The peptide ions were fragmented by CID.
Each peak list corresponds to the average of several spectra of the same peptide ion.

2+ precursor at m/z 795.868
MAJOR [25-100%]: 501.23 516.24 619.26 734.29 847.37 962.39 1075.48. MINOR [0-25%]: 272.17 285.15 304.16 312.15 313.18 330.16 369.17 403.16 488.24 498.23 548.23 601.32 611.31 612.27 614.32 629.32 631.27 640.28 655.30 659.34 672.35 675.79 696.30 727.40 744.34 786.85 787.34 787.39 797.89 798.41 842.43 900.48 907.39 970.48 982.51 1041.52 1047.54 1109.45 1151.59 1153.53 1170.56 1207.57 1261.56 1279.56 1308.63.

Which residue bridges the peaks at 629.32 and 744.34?
The match is aspartate (D): gap 115.02, residue mass 115.03.

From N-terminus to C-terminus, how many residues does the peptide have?
It contains 13 residues.

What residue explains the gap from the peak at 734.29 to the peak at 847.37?
For a gap of 113.08, the match is leucine or isoleucine (L/I), with residue mass 113.08.

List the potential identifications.
ISEWIDLDAEDER
Reliability: almost certain, 99%
Competing matches: none found

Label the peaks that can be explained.
- 304.16: y2
- 312.15: b3-H2O
- 330.16: b3
- 403.16: SEW internal
- 488.24: a4
- 498.23: b4-H2O
- 516.24: b4
- 548.23: y4
- 601.32: a5
- 611.31: b5-H2O
- 619.26: y5
- 629.32: b5
- 631.27: y10^2
- 734.29: y6
- 744.34: b6
- 786.85: parent-H2O^2
- 787.34: parent-NH3^2
- 847.37: y7
- 962.39: y8
- 1075.48: y9
- 1261.56: y10

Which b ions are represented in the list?
b3, b4, b5 and b6.

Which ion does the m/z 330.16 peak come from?
m/z 330.16 is assigned as b3, that is, the first 3 residues (ISE), charge 1+.

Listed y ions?
y2, y4, y5, y6, y7, y8, y9 and y10.